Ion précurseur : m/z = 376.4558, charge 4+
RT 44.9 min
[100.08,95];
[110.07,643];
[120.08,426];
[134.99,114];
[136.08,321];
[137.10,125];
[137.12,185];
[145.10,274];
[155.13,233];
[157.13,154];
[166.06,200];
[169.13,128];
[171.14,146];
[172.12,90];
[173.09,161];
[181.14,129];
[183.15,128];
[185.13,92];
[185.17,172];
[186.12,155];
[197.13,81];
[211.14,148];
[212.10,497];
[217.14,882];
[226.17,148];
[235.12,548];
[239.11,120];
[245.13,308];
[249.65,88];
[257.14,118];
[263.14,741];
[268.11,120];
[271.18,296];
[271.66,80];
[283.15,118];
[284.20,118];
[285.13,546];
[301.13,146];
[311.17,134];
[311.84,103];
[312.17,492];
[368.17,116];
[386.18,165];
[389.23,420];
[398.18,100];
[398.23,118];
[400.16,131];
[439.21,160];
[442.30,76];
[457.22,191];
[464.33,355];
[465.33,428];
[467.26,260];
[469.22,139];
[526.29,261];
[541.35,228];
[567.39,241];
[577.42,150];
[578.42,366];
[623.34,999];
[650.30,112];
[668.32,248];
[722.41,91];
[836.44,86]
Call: LFHTAPNVPHYAK[Label:13C(6)15N(2)] (confident)
Molecular formula: C65[13C]6H103N17[15N]2O17 | Theoretical neutral mass: 1501.7921 Da | Error: +1.3 ppm | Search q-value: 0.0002 | Protein: Methionine aminopeptidase 1 (METAP1, P53582) | Protein positions: 299-311 | Taxon: Homo sapiens | Residues the ladder does not order: L1-A5, P6-N7
Annotation: [(155.13, "y(1)"), (226.17, "y(2)"), (389.23, "y(3)"), (526.29, "y(4)"), (623.34, "y(5)"), (312.17, "y(5) 2+"), (722.41, "y(6)"), (467.26, "y(8) 2+"), (311.84, "y(8) 3+"), (137.12, "y(1)-H2O"), (311.17, "int PNV"), (368.17, "int FHT-H2O"), (386.18, "int FHT"), (398.18, "int PHY"), (457.22, "int FHTA"), (469.22, "int PHYA"), (110.07, "immonium H"), (120.08, "immonium F"), (136.08, "immonium Y")]

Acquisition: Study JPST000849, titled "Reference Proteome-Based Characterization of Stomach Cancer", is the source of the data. Sample species: Homo sapiens. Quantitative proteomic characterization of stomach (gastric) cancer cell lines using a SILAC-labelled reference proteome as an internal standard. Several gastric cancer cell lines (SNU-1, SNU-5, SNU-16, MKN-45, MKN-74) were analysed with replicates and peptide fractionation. Conditions of this sample: strain: SNU-1; material: cells; health: stomach cancer; fraction: fraction 7. Digestion of the proteins employed trypsin. The peptide ions were fragmented by HCD; the mass spectrometer was Q Exactive.